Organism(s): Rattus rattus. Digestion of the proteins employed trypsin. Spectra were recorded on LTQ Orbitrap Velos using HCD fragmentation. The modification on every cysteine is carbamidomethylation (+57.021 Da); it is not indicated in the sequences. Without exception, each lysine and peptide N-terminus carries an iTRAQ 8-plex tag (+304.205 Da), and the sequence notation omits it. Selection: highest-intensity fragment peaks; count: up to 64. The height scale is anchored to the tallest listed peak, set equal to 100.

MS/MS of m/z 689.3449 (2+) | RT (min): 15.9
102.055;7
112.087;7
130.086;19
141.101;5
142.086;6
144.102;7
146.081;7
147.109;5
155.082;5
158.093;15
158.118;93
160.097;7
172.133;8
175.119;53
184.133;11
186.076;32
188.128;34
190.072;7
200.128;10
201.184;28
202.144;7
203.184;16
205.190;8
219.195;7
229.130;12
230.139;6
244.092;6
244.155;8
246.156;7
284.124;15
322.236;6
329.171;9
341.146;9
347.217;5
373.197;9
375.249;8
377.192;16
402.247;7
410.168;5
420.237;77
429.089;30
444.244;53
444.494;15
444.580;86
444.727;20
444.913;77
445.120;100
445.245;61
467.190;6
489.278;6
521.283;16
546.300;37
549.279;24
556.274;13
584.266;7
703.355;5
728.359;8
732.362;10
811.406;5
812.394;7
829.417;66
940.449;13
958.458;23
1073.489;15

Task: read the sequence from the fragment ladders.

Precursor (2+) at m/z 689.3449: neutral mass 1376.675 Da.

y ladder, read from the C-terminal end, beginning with water plus a proton (19.018):
y1 175.119: +156.101 = R
y2 246.156: +71.037 = A
y? 402.247: +156.091 = a gap that could be R, or G + V
y? 489.278: +87.031 = S
y? 546.300: +57.022 = G
y? 732.362: +186.062 = a gap that could be W, or A + D, or E + G
y? 829.417: +97.055 = P
y? 958.458: +129.041 = E
How far from the last y ion to MH+? 419.22 = D with the terminal +304.21

In the b series, reading runs from the N-terminus and begins at a proton (1.007):
b1 420.237: +419.230 = D with the terminal +304.21
b2 549.279: +129.042 = E
b4 703.355: +154.076 = a gap that could be G + P

Across the two ladders, b 703.355 to the complement of y 732.362: 57.03 = G
Across the two ladders, b 703.355 to the complement of y 546.300: 129.03 = E

These singly charged ions give only part of the sequence: DEPGEGS<gap 156.091>AR.

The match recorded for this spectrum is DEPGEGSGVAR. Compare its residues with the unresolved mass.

The gap of 156.091 is GV, calculated 156.090.
Its calculated mass is 1376.684 Da, and the precursor gives 1376.675.

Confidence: very strong
Peak annotations: y1 175.12, y2 246.16, y4 402.25, y5 489.28, y6 546.30, y8 732.36, y9 829.42, y10 958.46, b1 420.24, b2 549.28, b4 703.36, y1-NH3 158.09, y2-NH3 229.13, y7-H2O++ 329.17, y9-H2O 811.41, y9-NH3 812.39, y10-H2O 940.45, a2 521.28, internal-GEG 244.09, internal-EPG 284.12, internal-PGEG 341.15, Imm-E 102.06, Imm-R-NH3 112.09